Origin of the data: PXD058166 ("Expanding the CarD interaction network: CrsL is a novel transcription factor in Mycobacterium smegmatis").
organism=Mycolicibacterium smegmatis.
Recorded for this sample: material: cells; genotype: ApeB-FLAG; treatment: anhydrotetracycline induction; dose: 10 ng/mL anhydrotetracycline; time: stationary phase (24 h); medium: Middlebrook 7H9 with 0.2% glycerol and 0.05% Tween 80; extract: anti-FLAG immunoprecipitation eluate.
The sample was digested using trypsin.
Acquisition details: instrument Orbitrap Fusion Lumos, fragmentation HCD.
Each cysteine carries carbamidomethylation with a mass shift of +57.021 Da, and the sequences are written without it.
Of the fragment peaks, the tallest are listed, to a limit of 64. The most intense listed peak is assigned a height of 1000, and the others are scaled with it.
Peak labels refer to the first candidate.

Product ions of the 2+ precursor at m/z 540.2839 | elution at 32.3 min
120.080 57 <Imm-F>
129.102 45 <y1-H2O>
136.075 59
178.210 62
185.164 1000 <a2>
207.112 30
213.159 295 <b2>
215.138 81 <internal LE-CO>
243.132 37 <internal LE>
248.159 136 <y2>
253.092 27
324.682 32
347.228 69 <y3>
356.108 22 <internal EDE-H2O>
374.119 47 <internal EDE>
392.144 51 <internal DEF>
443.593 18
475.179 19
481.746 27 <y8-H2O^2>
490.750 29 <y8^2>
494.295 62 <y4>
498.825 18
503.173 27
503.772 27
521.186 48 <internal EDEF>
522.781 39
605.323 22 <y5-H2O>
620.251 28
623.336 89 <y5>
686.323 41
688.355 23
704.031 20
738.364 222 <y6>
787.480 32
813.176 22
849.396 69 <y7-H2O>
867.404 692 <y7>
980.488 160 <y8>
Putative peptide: VLEDEFVTK
Confidence in the match: 99%
Theoretical neutral mass: 1078.5546 Da; Mass error: -1.3 ppm; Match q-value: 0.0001; Source protein: 3-oxoacyl-(Acyl-carrier-protein) synthase 1 KasA (kasA, I7FPP0); Location: 45-53; Protein's organism: Mycolicibacterium smegmatis; Neutral mass: 1078.553 Da; Order taken from the database: T8-K9